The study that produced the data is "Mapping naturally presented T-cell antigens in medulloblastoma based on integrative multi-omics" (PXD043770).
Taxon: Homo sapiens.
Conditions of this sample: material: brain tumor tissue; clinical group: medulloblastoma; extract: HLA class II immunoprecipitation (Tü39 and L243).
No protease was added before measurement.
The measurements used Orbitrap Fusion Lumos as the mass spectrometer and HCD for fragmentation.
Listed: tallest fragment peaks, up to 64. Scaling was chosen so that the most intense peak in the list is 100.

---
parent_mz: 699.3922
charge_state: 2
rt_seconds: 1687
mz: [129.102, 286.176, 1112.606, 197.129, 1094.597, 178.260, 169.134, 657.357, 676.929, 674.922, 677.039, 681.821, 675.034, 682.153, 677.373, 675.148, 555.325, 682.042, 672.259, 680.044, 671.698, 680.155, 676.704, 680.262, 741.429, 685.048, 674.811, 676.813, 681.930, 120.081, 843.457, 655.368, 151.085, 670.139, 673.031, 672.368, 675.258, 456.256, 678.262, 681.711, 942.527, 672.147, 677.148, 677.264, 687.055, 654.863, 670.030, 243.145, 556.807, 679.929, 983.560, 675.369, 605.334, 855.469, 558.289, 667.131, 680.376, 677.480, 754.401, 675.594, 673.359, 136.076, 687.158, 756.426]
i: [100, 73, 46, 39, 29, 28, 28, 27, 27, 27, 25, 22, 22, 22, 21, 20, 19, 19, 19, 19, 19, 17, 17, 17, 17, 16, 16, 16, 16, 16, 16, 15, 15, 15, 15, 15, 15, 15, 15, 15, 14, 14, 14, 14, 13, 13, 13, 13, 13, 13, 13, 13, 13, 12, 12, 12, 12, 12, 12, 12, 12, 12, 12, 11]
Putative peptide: KNNVVSVNKEPVA
Probability: 99%
Calculated monoisotopic mass: 1396.7674 Da
Precursor mass error: +1.7 ppm
Matched intensity: 29%
Bonds covered: 10 of 12
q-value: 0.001
Source protein: Transforming growth factor-beta-induced protein ig-h3 (TGFBI, Q15582)
Residues: 602-614
Taxon: Homo sapiens
Matched peaks: 286.176 = y3; 657.357 = y6; 756.426 = y7; 843.457 = y8; 942.527 = y9; 243.145 = b2; 456.256 = b4; 555.325 = b5; 741.429 = b7; 855.469 = b8; 983.560 = b9; 1112.606 = b10; 556.807 = b10++; 605.334 = b11++; 654.863 = b12++; 1094.597 = b10-H2O; 655.368 = b12++ isotope